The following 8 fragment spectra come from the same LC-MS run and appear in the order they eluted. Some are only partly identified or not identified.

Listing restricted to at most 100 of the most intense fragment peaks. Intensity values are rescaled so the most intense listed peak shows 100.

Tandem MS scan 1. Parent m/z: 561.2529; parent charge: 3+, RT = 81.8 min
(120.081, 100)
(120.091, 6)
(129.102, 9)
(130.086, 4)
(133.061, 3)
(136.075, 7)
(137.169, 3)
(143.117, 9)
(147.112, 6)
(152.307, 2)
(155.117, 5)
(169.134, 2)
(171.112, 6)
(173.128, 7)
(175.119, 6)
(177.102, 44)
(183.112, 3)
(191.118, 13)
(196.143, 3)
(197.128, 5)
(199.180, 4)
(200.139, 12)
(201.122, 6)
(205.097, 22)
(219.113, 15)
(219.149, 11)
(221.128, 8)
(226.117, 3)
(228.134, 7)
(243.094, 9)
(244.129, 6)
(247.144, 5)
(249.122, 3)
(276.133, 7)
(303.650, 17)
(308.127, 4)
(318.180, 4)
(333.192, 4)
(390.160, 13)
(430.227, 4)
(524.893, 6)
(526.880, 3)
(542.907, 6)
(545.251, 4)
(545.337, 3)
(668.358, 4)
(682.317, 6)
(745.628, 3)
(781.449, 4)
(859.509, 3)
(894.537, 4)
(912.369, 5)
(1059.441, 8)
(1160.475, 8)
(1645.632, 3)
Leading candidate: GFAFVTFDDHDSVD[-18.0106]K
Probability: 0.90
Modifications: dehydration on D14
What each peak is: imm. F (120.081); y(1)-H2O (129.102); y(1)-NH3 (130.086); y(1) (147.112); internal VT-CO (173.128); a(2) (177.102); internal VT-H2O (183.112); internal FA-CO (191.118); internal VT (201.122); b(2) (205.097); internal FA (219.113); internal FV-CO (219.149); internal TF-CO (221.128); y(2)-H2O (226.117); y(2) (244.129); internal FV (247.144); internal TF (249.122); b(3) (276.133); internal AFV (318.180); y(4) (430.227); y(5) (545.251); y(6) (682.317); y(8) (912.369); y(9) (1059.441); y(10) (1160.475)

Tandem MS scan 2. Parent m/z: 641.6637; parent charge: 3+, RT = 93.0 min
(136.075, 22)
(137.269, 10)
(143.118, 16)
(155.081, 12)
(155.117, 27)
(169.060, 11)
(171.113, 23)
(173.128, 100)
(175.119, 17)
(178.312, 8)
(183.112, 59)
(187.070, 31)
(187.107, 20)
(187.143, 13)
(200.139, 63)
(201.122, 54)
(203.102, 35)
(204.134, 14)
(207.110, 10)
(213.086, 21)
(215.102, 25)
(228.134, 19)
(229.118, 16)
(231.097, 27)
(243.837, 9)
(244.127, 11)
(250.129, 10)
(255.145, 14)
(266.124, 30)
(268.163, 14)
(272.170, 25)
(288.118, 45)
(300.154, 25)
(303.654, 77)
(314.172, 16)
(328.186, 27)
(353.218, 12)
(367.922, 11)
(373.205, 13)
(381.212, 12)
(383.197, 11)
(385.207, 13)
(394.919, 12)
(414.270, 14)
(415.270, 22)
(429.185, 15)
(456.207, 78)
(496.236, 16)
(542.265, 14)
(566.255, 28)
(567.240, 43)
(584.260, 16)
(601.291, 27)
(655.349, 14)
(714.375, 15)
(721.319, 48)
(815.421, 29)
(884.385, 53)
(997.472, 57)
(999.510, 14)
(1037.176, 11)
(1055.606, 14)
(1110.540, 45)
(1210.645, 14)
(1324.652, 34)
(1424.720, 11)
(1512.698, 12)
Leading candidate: VTEGLVDVILYHQPDD[-18.0106]K
Probability: 0.60
Other candidates: VTEGLVDVILYHQPD[-18.0106]DK (prob. 0.25)
The fragments leave the site open.
What each peak is for the leading candidate: imm. Y (136.075); a(2) (173.128); b(2)-H2O (183.112); b(2) (201.122); y(2) (244.127); internal TEG (288.118); internal EGL (300.154); internal VDV (314.172); internal LVD (328.186); internal GLVD (385.207); internal YHQ (429.185); y(4) (456.207); internal LYHQ (542.265); y(5)-H2O (566.255); y(5)-NH3 (567.240); y(5) (584.260); b(7) (714.375); y(6) (721.319); y(7) (884.385); y(8) (997.472); y(9) (1110.540); y(11) (1324.652)

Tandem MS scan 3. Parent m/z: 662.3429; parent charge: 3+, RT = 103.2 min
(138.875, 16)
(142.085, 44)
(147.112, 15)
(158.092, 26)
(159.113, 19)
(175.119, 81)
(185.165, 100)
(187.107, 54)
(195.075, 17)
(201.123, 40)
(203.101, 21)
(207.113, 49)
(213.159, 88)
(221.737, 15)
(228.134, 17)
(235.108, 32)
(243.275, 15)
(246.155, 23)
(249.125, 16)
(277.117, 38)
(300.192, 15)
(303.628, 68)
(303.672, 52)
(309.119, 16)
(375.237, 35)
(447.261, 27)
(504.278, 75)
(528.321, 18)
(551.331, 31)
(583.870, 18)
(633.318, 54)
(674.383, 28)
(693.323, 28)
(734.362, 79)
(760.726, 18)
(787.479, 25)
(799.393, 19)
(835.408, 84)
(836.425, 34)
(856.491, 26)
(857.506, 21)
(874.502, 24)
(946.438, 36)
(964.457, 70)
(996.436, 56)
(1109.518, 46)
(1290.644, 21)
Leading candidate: K[+58.0055]LFIGGLSFETTEESLR
Probability: 0.75
What each peak is: b(2)-NH3^2+ (142.085); y(1)-NH3 (158.092); a(1) (159.113); y(1) (175.119); internal LS (201.123); internal TT (203.101); internal SF-CO (207.113); internal IGG (228.134); internal SF (235.108); internal FE-CO (249.125); internal FE (277.117); b(2) (300.192); y(3) (375.237); b(3) (447.261); y(4) (504.278); y(5) (633.318); b(6) (674.383); y(6) (734.362); b(7) (787.479); y(7) (835.408); b(8)-H2O (856.491); b(8) (874.502); y(8)-H2O (946.438); y(8) (964.457)

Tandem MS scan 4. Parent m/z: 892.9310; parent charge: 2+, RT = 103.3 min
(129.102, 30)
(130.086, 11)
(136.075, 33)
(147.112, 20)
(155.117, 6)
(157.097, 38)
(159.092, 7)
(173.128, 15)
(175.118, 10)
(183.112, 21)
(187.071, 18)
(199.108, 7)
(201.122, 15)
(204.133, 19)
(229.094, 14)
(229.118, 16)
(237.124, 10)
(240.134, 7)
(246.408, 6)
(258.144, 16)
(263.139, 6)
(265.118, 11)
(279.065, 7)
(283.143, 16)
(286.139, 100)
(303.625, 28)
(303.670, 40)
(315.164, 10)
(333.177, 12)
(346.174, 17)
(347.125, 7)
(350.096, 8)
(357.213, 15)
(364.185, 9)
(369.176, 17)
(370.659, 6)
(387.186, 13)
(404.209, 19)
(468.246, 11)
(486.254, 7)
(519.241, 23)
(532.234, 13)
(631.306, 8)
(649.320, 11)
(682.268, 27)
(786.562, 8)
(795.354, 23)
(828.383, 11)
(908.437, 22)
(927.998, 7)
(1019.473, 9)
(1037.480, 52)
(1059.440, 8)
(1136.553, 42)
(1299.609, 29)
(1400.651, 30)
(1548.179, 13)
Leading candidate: VGEVTYVELLM[+31.9898]DAEGK
Probability: 0.90
Modifications: dioxidation on M11
Source protein: Heterogeneous nuclear ribonucleoprotein M (HNRNPM, P52272)
Protein positions: 95-110
What each peak is: a(2) (129.102); y(1)-NH3 (130.086); imm. Y (136.075); y(1) (147.112); b(2) (157.097); internal VT-CO (173.128); internal VT-H2O (183.112); internal GE (187.071); internal VT (201.122); y(2) (204.133); internal EV (229.118); internal TY-CO (237.124); a(3) (258.144); internal YV (263.139); internal TY (265.118); internal M[+31.9898]D (279.065); b(3) (286.139); y(3)-H2O (315.164); y(3) (333.177); internal VTY-H2O (346.174); internal VTY (364.185); y(4)-NH3 (387.186); y(4) (404.209); b(5)-H2O (468.246); b(5) (486.254); y(5) (519.241); b(6)-H2O (631.306); b(6) (649.320); y(6) (682.268); y(7) (795.354); y(8) (908.437); y(9)-H2O (1019.473); y(9) (1037.480); y(10) (1136.553); y(11) (1299.609); y(12) (1400.651)

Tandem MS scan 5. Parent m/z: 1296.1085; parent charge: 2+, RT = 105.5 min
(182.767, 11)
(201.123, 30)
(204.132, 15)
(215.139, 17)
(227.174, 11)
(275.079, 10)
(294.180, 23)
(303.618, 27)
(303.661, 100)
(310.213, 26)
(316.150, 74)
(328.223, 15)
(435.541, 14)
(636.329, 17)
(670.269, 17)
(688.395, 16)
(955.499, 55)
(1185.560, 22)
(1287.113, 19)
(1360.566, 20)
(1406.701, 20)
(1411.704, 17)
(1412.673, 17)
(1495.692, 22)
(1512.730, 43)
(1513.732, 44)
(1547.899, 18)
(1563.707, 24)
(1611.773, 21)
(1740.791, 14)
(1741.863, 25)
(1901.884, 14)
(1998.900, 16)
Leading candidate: SLDLFNC[+57.0215]EVTNLN[+0.9840]DYRENVFK
Probability: 0.70
Other candidates: SLDLFNC[+57.0215]EVTN[+0.9840]LNDYRENVFK (prob. 0.10); SLDLFNC[+57.0215]EVTNLNDYR[+0.9840]ENVFK (prob. 0.10)
The fragments leave the site open.
Source protein: Acidic leucine-rich nuclear phosphoprotein 32 family member A (ANP32A, P39687)
Protein positions: 117-137
What each peak is for the leading candidate: b(2) (201.123); internal NC[+57.0215] (275.079); y(2) (294.180); b(3) (316.150); y(5) (636.329); y(7) (955.499); y(9) (1185.560); p-H2O^2+ (1287.113); y(11) (1412.673); y(12)-H2O (1495.692); y(12) (1513.732); y(14) (1741.863); y(15) (1901.884); y(16)-NH3 (1998.900)

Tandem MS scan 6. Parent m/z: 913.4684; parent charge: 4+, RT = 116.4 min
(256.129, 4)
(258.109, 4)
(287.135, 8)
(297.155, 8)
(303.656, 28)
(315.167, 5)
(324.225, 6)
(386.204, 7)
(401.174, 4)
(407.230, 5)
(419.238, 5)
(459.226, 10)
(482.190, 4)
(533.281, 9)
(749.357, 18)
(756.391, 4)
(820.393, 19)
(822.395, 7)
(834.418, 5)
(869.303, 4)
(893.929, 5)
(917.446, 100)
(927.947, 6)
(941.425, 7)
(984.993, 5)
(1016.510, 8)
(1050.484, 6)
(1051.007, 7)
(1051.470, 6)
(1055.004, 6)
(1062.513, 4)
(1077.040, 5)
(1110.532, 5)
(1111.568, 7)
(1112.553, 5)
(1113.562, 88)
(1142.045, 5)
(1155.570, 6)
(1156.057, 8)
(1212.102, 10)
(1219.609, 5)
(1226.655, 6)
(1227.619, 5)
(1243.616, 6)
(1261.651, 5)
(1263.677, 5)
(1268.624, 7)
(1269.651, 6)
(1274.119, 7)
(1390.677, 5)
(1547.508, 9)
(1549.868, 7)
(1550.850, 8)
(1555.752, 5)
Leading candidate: VSQAAADLLAYC[+57.0215]EAHVREDPLIIPVPASENPFR with an M+2 precursor
Probability: 0.90
Modifications: carbamidomethylation on C12
Source protein: Guanine nucleotide-binding protein G(I)/G(S)/G(O) subunit gamma-4 (GNG4, P50150)
Protein positions: 34-66
What each peak is: internal PAS (256.129); internal AAD (258.109); internal SQA (287.135); b(3)-H2O (297.155); b(3) (315.167); internal PLI (324.225); b(4) (386.204); internal RED (401.174); y(3) (419.238); y(8)^2+ (459.226); y(4) (533.281); y(6) (749.357); b(8) (756.391); y(7) (820.393); y(8) (917.446); y(9) (1016.510); b(19)^2+ (1050.484); y(10) (1113.562); b(21)^2+ (1155.570); b(22)^2+ (1212.102); y(11) (1226.655); b(23)^2+ (1268.624); y(24)^2+ (1390.677); y(14) (1549.868)

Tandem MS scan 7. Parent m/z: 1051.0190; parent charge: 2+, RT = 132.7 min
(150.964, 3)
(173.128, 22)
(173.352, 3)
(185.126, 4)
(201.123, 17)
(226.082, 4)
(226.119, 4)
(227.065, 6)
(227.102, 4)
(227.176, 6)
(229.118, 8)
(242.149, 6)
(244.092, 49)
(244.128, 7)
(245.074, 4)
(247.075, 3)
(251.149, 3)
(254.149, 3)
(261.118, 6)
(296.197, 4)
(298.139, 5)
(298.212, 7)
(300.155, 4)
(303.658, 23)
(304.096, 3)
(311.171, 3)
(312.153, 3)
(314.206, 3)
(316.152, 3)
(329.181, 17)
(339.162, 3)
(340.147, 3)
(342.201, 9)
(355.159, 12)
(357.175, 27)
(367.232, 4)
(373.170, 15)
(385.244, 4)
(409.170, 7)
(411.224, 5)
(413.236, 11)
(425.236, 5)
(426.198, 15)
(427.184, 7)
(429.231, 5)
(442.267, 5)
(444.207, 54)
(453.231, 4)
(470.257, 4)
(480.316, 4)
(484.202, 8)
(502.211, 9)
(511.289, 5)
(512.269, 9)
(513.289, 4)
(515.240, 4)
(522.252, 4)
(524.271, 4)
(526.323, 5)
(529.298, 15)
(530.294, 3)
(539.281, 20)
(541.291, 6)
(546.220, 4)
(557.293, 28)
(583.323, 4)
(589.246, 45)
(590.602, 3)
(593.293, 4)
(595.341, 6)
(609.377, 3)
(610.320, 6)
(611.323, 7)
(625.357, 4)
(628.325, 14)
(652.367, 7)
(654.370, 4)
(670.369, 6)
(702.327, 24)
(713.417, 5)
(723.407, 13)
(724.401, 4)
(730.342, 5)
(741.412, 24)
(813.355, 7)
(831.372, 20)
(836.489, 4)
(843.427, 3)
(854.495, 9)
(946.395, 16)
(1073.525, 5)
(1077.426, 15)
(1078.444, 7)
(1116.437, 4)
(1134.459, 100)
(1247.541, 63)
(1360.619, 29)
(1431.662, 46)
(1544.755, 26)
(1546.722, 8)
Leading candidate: SLQDIIAILGMDELSEED[-18.0106]K
Probability: 0.90
Modifications: dehydration on D18
What each peak is: a(2) (173.128); internal IA (185.126); b(2) (201.123); y(2)-H2O (226.119); internal ED[-18.0106] (227.065); y(2)-NH3 (227.102); internal II (227.176); internal DI (229.118); internal LQ (242.149); internal QD (244.092); y(2) (244.128); internal DE (245.074); internal MD (247.075); internal IIA (298.212); internal GMD (304.096); b(3)-H2O (311.171); b(3)-NH3 (312.153); b(3) (329.181); internal DII (342.201); y(3)-H2O (355.159); internal LQD (357.175); y(3) (373.170); internal DIIA (413.236); b(4)-H2O (426.198); b(4)-NH3 (427.184); b(4) (444.207); internal LQDI (470.257); y(4)-H2O (484.202); y(4) (502.211); a(5) (529.298); b(5)-H2O (539.281); b(5) (557.293); y(5) (589.246); b(6)-H2O (652.367); b(6) (670.369); y(6) (702.327); a(7) (713.417); b(7)-H2O (723.407); b(7) (741.412); y(7)-H2O (813.355); y(7) (831.372); b(8)-H2O (836.489); b(8) (854.495); y(8) (946.395); y(9) (1077.426); y(10)-H2O (1116.437); y(10) (1134.459); y(11) (1247.541); y(12) (1360.619); y(13) (1431.662); y(14) (1544.755)

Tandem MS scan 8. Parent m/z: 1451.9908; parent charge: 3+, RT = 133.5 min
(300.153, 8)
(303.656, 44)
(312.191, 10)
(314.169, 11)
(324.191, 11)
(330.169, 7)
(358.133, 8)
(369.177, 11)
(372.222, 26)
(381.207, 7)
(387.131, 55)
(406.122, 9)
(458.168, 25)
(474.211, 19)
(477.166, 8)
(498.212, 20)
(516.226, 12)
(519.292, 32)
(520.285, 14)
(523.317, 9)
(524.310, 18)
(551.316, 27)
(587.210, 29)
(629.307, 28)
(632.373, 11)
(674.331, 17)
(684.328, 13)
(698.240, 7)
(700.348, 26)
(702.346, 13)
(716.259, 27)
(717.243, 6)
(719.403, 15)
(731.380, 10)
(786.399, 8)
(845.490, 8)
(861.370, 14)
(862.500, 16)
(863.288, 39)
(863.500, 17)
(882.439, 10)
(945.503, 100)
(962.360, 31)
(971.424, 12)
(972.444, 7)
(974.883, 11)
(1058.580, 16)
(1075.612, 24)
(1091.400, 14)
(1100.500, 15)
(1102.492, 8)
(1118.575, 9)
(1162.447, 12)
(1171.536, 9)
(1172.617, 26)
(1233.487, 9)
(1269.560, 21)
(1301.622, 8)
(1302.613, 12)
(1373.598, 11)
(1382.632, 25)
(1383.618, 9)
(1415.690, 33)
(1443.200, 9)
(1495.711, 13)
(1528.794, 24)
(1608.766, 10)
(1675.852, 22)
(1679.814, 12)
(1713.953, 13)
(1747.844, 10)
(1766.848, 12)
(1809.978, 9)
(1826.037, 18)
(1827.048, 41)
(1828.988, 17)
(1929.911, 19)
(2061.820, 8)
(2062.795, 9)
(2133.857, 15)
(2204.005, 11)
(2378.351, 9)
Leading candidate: QQM[+15.9949]AEEMVEAAGEDERELAAEMAAAFLNENLPESIFGAPK with an M+1 precursor
Probability: 0.90
Modifications: oxidation on M3
Source protein: Splicing factor 3B subunit 3 (SF3B3, Q15393)
Protein positions: 817-856
What each peak is: internal VEA (300.153); internal ELA (314.169); internal NEN (358.133); y(4) (372.222); b(3)-NH3 (387.131); b(4)-NH3 (458.168); y(5) (519.292); b(5)-NH3 (587.210); y(6) (632.373); b(6)-NH3 (716.259); y(7) (719.403); y(9) (945.503); y(10) (1058.580); y(11) (1172.617); y(13) (1415.690); y(14) (1528.794); y(15) (1675.852); b(19) (2133.857)

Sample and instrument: The study's record names Caenorhabditis elegans and Homo sapiens. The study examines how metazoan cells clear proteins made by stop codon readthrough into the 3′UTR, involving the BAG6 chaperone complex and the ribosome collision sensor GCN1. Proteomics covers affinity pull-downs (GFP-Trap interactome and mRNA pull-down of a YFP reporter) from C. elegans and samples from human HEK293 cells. Protease used: trypsin. The instrument in this experiment was Q Exactive HF; ions were fragmented by HCD.